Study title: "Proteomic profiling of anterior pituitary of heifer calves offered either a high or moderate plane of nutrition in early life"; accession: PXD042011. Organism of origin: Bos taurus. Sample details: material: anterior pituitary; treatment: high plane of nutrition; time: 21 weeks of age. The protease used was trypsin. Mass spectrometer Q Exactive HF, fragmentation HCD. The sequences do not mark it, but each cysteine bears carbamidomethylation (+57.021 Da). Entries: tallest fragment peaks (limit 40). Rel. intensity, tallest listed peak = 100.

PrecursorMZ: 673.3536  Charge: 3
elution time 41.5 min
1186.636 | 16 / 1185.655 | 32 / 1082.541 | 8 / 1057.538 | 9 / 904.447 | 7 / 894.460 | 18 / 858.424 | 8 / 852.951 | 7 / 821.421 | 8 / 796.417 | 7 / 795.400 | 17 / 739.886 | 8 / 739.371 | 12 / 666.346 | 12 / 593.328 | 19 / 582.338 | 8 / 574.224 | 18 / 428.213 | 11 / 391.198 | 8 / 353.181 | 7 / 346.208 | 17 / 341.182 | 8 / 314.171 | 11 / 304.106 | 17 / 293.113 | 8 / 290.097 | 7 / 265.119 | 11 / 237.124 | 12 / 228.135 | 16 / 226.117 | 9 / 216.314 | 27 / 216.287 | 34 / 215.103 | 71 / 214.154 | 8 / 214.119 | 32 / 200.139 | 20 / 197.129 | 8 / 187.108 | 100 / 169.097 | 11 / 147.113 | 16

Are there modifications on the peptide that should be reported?
No modifications to list.

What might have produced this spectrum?
DVVNIYEPQLQHHVAQK
ID confidence: 99%
Other candidates: none in contention

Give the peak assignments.
y1 147.113
a2 187.108
internal NI-CO 200.139
internal VN 214.119
b2 215.103
internal PQ 226.117
internal NI 228.135
internal YE-CO 265.119
internal YE 293.113
b3 314.171
y3 346.208
internal NIY 391.198
b4 428.213
y5 582.338
y10 2+ 593.328
y14 2+ 852.951
y10 1185.655